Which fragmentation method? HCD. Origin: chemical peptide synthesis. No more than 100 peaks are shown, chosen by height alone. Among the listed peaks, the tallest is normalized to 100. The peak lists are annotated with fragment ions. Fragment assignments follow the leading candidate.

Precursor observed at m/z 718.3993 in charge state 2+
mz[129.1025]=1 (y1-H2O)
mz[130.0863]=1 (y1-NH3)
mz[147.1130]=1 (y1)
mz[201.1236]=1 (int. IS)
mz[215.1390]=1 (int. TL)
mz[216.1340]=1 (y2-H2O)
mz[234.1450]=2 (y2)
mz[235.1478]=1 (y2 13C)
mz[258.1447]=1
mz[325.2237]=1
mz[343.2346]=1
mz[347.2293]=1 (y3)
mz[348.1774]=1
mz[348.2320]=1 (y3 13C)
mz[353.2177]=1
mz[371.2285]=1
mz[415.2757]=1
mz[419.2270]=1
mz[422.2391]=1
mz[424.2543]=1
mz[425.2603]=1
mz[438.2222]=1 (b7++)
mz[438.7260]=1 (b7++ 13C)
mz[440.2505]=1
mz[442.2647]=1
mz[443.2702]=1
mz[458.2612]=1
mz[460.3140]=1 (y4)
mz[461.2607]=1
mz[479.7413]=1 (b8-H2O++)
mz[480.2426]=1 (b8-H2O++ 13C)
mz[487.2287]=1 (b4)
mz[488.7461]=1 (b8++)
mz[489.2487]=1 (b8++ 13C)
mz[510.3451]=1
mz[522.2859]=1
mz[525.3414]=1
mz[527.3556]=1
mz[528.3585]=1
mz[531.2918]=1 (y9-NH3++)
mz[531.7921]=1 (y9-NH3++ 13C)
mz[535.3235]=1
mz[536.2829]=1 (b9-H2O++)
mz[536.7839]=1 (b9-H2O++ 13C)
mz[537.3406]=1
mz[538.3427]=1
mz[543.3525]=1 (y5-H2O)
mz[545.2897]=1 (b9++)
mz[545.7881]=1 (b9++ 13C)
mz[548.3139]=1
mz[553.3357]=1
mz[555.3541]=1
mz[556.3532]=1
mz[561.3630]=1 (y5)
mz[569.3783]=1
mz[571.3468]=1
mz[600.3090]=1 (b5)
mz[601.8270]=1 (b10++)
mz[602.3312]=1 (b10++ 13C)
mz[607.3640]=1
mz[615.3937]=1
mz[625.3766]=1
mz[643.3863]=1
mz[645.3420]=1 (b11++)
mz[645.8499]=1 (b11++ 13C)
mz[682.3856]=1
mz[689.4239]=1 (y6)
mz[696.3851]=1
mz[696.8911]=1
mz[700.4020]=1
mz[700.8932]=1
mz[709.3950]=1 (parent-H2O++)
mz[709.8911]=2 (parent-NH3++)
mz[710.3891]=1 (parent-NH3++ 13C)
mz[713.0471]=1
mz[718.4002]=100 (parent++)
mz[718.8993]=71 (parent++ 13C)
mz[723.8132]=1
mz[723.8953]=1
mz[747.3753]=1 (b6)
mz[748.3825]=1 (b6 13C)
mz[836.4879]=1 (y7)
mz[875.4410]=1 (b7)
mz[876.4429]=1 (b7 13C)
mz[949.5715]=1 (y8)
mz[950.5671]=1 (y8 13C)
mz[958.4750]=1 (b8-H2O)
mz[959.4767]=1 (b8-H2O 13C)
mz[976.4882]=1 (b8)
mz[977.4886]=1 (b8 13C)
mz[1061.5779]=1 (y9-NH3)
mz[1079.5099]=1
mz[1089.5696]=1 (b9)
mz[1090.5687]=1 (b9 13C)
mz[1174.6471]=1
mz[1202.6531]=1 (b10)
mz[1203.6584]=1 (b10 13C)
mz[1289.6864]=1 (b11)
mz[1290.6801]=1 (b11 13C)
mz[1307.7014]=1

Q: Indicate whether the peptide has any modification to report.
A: Modifications to report: none.

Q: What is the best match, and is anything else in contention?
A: RNSELFQTLISK
Confidence: near certain, 99%